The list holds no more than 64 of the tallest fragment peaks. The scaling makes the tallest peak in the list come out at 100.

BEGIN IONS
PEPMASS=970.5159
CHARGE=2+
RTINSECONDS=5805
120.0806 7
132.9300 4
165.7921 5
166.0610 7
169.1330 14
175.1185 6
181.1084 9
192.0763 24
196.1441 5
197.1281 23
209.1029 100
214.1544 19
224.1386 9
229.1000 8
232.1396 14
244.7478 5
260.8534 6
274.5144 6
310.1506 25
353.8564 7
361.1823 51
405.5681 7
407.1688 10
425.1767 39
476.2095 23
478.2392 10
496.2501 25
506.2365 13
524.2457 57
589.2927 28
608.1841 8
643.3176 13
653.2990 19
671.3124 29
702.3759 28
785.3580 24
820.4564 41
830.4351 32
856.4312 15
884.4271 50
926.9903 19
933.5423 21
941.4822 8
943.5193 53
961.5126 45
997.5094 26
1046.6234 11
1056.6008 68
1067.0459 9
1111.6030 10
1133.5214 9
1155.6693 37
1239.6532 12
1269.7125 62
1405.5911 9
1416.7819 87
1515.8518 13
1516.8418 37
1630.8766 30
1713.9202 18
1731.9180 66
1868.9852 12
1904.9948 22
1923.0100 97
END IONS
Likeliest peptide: AHTDVFNVLLQILDEGR - very strong
Modifications: none | Calculated mass: 1939.0163 Da | Precursor error: +0.5 ppm | Explained intensity: 71% | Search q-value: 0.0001 | Order not fixed by the main ion series: none
Explained peaks: 120.0806 is imm F; 175.1185 is y1; 181.1084 is a2; 209.1029 is b2; 232.1396 is y2; 310.1506 is b3; 361.1823 is y3; 407.1688 is b4-H2O; 425.1767 is b4; 476.2095 is y4; 496.2501 is a5; 506.2365 is b5-H2O; 524.2457 is b5; 589.2927 is y5; 643.3176 is a6; 653.2990 is b6-H2O; 671.3124 is b6; 702.3759 is y6; 785.3580 is b7; 830.4351 is y7; 856.4312 is a8; 884.4271 is b8; 943.5193 is y8; 961.5126 is p-H2O 2+; 997.5094 is b9; 1056.6008 is y9; 1155.6693 is y10; 1269.7125 is y11; 1416.7819 is y12; 1515.8518 is y13; 1630.8766 is y14; 1713.9202 is y15-H2O; 1731.9180 is y15; 1868.9852 is y16

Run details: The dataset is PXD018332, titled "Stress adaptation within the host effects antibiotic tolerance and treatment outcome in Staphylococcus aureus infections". Species sampled: Staphylococcus aureus. Recorded for this sample: extract: insoluble protein fraction, trypsin digest. The protease here was trypsin. Source instrument: Q Exactive.